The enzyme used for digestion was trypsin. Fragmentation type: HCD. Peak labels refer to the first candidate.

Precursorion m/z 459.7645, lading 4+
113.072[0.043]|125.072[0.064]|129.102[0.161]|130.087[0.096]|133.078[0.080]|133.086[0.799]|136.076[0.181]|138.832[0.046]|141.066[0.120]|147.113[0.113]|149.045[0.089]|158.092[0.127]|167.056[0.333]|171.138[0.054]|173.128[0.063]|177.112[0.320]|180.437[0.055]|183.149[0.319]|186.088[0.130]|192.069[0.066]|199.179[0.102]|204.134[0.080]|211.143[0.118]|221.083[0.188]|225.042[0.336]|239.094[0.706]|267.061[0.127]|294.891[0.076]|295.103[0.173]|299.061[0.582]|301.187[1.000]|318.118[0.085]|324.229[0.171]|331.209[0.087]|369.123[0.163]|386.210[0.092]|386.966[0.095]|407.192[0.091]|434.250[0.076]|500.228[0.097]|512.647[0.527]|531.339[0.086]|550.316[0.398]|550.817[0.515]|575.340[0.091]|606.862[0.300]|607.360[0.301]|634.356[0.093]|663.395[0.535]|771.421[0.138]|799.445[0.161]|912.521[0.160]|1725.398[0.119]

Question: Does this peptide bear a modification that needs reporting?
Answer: No.

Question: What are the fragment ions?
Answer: y1 +K = 147.113, y2 +G = 204.134, y3 +P = 301.187, y6 +GYI = 634.356, y7 +H = 771.421, y7++ = 386.210, y10++ +SLK = 550.316, y11++ +I = 606.862, y12++ +L = 663.395, y14+++ +PI = 512.647, b2 +NA = 186.088, y1-H2O = 129.102, y1-NH3 = 130.087, a2 = 158.092, internal-PIL = 324.229, immonium Y = 136.076, y10++ isotope = 550.817, y11++ isotope = 607.360

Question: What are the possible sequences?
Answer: NADPILISLKHGYIPGK (0.99)

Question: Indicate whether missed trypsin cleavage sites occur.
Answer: The missed-cleavage count is 1, with no cut after K10.

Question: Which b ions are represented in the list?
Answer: b2.

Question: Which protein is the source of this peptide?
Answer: Coronin-1C (CORO1C, Q9ULV4), residues 382 to 398.